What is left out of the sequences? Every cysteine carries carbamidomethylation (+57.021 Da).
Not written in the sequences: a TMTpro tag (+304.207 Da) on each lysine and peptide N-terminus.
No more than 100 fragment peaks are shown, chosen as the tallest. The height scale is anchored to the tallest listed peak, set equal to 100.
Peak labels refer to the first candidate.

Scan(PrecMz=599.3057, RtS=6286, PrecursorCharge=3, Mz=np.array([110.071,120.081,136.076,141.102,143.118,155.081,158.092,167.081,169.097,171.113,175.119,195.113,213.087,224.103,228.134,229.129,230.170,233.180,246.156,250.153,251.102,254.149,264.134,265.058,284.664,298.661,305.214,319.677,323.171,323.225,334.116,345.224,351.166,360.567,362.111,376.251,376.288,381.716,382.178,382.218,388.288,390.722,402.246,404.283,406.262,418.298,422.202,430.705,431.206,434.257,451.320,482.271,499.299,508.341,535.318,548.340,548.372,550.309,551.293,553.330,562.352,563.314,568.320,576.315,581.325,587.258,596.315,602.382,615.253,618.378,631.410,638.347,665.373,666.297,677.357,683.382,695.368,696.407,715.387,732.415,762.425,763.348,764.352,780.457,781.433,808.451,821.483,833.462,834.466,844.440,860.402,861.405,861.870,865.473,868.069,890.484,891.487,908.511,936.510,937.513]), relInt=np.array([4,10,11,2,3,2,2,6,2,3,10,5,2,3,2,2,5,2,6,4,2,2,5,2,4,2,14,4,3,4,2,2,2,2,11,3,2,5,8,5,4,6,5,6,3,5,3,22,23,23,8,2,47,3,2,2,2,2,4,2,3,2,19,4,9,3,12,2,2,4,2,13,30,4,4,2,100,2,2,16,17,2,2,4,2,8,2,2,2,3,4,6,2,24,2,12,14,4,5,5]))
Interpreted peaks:
695.368	b4
499.299	y5
665.373	y7-98
865.473	b6
431.206	y8^2+ iso1
434.257	b1
430.705	y8^2+
568.320	y6-98
762.425	y8-98
305.214	whole tag
638.347	b3
890.484	y10-98
362.111	int PPS(+79.97)
175.119	y1
120.081	imm. F
581.325	b2
808.451	b5
382.178	y7^2+
246.156	y2
381.716	y8-98^2+
937.513	b7 iso1
402.246	y4
936.510	b7
195.113	int PP
860.402	y8
908.511	a7
780.457	a5
284.664	y6-98^2+
677.357	b4-18
666.297	y6
250.153	y5^2+
406.262	a1
143.118	int GI-28
323.171	int GAPP
171.113	int GI
158.092	y1-17
833.462	y9-98
169.097	int AP
563.314	b2-18
254.149	int PGV
155.081	int PG
229.129	y2-17
345.224	y3
482.271	y5-17
553.330	a2
615.253	int PPS(+79.97)PGV
228.134	int GGI
265.058	int PS(+79.97)
763.348	y7
141.102	int AP-28
Hits:
1) EFGGIGAPPS(+79.97)PGVAR [secure]
Modifications: phosphorylation on S10 | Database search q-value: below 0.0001 | From protein: Synaptojanin-1 (SYNJ1, O43426) | Protein's organism: Homo sapiens | Neutral mass: 1794.895 Da | Order not shown by the fragments: none

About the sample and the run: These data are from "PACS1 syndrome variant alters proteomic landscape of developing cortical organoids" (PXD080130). In terms of species, the sample is from Homo sapiens. Digest: trypsin. Mass spectrometer Orbitrap Fusion Lumos, fragmentation HCD.